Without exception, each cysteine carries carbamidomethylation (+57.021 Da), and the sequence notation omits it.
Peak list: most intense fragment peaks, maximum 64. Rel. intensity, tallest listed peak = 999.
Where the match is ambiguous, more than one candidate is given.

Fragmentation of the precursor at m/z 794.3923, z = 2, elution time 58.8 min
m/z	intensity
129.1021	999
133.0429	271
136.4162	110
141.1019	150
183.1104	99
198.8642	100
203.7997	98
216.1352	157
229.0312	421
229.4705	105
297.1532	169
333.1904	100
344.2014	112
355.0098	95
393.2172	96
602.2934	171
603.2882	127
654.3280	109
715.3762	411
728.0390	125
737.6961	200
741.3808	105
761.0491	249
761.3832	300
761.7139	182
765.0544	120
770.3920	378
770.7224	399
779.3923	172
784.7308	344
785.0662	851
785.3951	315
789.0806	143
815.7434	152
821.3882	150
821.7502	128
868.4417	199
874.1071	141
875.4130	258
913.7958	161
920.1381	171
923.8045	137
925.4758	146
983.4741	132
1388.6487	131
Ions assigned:
mz,ion
333.1904,y2
821.3882,y7
1388.6487,y12
654.3280,b6
925.4758,b9
183.1104,b2-NH3
785.3951,p-H2O^2
Proposed peptides:
1. KAFSGYLGTDQSKW	0.90
Calculated monoisotopic mass: 1586.7729 Da
Precursor error: -1.8 ppm
Matched intensity: 11%
Bond coverage: 5 of 13
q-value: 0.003
From protein: S-formylglutathione hydrolase (ESD, P10768)
Protein positions: 186-199
Neutral mass: 1586.770 Da

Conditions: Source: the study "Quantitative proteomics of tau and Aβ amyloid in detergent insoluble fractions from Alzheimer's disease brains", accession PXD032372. Sample from Homo sapiens. Experimental condition: material: frontal cortex; clinical group: Alzheimer's disease. Protease: Lys-N. These are HCD spectra acquired on Orbitrap Eclipse.